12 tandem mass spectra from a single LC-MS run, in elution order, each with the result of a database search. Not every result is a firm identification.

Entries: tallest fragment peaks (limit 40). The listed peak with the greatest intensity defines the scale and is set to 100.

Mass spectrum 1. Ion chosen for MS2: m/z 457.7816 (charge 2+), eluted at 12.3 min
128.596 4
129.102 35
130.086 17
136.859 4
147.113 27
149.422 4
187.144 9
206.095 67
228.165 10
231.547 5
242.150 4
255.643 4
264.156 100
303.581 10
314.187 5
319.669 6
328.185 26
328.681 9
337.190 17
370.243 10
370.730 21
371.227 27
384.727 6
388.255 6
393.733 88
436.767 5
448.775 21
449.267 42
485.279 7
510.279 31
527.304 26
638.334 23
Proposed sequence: not identified

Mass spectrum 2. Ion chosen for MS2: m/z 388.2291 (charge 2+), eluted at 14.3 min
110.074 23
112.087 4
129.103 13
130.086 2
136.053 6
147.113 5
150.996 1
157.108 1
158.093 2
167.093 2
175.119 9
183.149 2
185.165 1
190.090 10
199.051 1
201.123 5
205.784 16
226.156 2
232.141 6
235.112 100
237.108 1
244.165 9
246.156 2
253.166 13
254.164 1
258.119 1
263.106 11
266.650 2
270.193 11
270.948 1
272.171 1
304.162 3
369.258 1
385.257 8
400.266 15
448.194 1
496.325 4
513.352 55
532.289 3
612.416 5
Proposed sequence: none found

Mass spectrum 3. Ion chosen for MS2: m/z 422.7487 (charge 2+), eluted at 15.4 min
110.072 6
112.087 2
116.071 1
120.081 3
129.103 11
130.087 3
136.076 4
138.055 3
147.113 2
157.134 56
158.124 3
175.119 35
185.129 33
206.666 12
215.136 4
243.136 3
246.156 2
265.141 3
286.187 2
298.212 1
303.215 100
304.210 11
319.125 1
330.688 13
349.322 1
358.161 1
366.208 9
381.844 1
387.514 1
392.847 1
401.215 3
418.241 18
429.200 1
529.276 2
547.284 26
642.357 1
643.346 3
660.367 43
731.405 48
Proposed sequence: IADEIKR
Conf.: medium, 75%
Could also be: something unlisted (very low, 25%)
Matched peaks: 112.087 -> immonium R-NH3, 157.134 -> a2, 175.119 -> y1, 185.129 -> b2, 243.136 -> internal EI, 286.187 -> y2-NH3, 303.215 -> y2, 330.688 -> y5²⁺, 358.161 -> internal DEI, 366.208 -> y6²⁺, 429.200 -> b4, 642.357 -> y5-H2O, 643.346 -> y5-NH3, 660.367 -> y5, 731.405 -> y6

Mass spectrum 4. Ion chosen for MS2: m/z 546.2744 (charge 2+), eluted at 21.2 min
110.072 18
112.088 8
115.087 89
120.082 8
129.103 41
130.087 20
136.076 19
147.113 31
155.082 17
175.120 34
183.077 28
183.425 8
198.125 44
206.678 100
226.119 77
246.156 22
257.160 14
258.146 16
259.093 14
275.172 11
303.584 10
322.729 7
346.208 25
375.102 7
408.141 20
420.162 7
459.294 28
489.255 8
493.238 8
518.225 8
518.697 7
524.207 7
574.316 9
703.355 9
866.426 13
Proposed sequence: M(+15.99)AAEVLEGQK
Conf.: low, 55%
Could also be: something unlisted (low, 45%)
Matched peaks: 129.103 -> y1-H2O, 130.087 -> y1-NH3, 147.113 -> y1, 155.082 -> b2-CH4SO, 226.119 -> b3-CH4SO, 257.160 -> y2-H2O, 258.146 -> y2-NH3, 275.172 -> y2, 518.225 -> b5, 574.316 -> y5

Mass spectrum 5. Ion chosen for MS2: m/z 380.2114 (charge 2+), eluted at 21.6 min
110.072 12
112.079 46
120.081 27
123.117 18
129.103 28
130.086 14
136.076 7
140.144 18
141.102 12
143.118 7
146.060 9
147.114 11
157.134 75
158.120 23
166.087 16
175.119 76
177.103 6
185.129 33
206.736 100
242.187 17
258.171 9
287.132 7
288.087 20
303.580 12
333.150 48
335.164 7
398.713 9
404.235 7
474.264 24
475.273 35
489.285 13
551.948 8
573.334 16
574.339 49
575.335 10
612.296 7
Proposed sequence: unknown

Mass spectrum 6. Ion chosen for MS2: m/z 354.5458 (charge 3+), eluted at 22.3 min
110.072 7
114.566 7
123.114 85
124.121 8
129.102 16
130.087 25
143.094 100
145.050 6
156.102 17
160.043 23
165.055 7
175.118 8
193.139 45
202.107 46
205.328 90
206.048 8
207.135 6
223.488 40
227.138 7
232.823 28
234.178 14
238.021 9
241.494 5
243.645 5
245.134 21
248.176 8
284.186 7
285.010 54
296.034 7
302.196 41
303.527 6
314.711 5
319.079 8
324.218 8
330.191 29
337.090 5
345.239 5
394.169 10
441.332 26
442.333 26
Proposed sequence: no reliable match

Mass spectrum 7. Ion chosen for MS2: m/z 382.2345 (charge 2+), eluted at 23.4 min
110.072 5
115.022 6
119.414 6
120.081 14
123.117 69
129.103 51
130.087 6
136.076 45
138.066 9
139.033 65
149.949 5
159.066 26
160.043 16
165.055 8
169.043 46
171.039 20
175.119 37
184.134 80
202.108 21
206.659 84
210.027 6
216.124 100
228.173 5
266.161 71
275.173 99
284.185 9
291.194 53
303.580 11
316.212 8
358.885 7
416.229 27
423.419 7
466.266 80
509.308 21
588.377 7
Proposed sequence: no confident match

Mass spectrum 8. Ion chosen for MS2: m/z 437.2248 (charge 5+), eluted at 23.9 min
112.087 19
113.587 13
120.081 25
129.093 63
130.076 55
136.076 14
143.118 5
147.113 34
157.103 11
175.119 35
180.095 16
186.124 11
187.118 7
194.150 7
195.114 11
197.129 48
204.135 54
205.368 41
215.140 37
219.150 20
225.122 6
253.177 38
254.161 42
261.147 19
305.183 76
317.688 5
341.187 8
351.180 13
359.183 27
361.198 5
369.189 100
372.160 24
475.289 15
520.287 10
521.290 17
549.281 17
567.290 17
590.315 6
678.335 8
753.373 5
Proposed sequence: none found

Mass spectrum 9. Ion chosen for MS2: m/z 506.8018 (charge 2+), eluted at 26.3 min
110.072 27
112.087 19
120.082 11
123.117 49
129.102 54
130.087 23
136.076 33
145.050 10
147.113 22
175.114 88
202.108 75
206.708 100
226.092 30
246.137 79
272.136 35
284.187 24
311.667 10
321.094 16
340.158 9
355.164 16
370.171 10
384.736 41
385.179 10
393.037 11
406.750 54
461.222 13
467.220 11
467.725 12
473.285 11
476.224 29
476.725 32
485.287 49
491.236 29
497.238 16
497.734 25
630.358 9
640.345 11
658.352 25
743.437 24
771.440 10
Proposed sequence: unknown

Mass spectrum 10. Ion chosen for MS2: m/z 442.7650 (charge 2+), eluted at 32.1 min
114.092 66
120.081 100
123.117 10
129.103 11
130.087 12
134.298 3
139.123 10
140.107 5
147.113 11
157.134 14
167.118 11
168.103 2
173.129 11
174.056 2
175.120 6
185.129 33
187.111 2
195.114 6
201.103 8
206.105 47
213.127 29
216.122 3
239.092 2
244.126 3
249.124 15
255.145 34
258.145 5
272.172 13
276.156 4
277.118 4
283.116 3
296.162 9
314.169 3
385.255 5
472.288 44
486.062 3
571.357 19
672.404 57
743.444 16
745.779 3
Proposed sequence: not identified

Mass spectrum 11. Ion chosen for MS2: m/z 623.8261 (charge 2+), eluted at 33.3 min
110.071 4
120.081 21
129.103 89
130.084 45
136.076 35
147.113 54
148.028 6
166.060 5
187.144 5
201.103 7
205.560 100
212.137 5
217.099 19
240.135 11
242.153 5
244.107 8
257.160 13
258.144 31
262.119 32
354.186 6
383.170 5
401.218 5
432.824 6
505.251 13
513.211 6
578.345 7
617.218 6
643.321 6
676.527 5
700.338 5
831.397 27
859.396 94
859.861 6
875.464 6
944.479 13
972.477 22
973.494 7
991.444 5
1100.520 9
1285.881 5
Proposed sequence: unassigned

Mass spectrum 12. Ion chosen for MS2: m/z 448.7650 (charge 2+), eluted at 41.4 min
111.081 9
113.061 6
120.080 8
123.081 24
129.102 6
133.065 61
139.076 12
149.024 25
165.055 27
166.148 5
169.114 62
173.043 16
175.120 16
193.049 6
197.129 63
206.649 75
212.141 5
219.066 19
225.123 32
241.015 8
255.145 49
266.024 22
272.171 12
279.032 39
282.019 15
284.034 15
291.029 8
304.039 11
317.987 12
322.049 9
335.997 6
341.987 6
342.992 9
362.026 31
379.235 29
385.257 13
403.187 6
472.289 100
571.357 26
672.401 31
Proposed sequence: no peptide assigned

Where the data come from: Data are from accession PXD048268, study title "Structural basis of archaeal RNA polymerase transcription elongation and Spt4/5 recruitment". Taxonomy: Pyrococcus furiosus. Recorded for this sample: material: His-tag affinity eluate from cell lysate; genotype: His-tagged rpoD (RNA polymerase subunit D); treatment: pulldown bait: His-tagged RNA polymerase; time: 12 hours growth; medium: half-strength SME with yeast extract, peptone, pyruvate; setting: 95 °C, anaerobic. Enzyme: trypsin. Mass spectrometer: Q Exactive HF.